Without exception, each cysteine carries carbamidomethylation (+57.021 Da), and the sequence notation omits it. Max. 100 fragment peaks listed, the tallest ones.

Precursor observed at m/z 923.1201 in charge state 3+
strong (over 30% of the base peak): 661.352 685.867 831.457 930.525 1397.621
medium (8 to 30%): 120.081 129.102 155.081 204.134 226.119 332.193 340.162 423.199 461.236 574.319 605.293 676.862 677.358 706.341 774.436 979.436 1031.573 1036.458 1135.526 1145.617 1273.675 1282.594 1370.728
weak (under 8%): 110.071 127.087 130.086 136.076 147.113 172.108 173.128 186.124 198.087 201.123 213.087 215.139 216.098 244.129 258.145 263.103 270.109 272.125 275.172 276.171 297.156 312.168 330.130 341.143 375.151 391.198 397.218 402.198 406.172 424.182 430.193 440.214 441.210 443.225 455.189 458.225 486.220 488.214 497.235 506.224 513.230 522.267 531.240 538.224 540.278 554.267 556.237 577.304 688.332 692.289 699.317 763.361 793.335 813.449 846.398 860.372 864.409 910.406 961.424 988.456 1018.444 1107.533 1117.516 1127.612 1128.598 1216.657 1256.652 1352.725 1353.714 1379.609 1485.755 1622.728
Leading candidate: FKDDVTGTDGVFDPGANTVGLSIEGAGK - 99%
Chemical formula: C120H187N31O44; Matched intensity: 88%; Bonds covered: 26 of 27
Identified fragments: 120.081 (imm(F)), 127.087 (internal-PG-CO), 129.102 (y1-H2O), 130.086 (y1-NH3), 147.113 (y1), 155.081 (internal-PG), 173.128 (internal-VT-CO), 186.124 (y2-H2O), 198.087 (internal-NT-H2O), 201.123 (internal-VT), 204.134 (y2), 213.087 (internal-DP), 216.098 (internal-NT), 226.119 (internal-PGA), 244.129 (internal-KD), 258.145 (y3-NH3), 263.103 (internal-FD), 270.109 (internal-DPG), 272.125 (internal-DGV), 275.172 (y3), 276.171 (b2), 330.130 (internal-DDV), 332.193 (y4), 340.162 (internal-PGAN), 341.143 (internal-DPGA), 375.151 (internal-TGTD), 391.198 (b3), 441.210 (internal-PGANT), 443.225 (y5-H2O), 458.225 (internal-KDDV), 461.236 (y5), 488.214 (b4-H2O), 506.224 (b4), 540.278 (internal-PGANTV), 574.319 (y6), 605.293 (b5), 661.352 (y7), 676.862 (y15-H2O 2+), 677.358 (y15-NH3 2+), 685.867 (y15 2+), 688.332 (b6-H2O), 699.317 (b13 2+), 706.341 (b6), 763.361 (b7), 774.436 (y8), 813.449 (y9-H2O), 831.457 (y9), 846.398 (b8-H2O), 860.372 (b17-NH3 2+), 864.409 (b8), 910.406 (b18-H2O 2+), 930.525 (y10), 961.424 (b9-H2O), 979.436 (b9), 988.456 (b20-H2O 2+), 1018.444 (b10-H2O), 1031.573 (y11), 1036.458 (b10), 1107.533 (a11), 1117.516 (b11-H2O), 1127.612 (y12-H2O), 1128.598 (y12-NH3), 1135.526 (b11), 1145.617 (y12), 1216.657 (y13), 1256.652 (y14-NH3), 1273.675 (y14), 1282.594 (b12), 1352.725 (y15-H2O), 1370.728 (y15), 1379.609 (b13-H2O), 1397.621 (b13), 1485.755 (y16), 1622.728 (b16)

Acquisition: The protease used was trypsin. Fragmentation was carried out by HCD, with Orbitrap Exploris 480 as the instrument.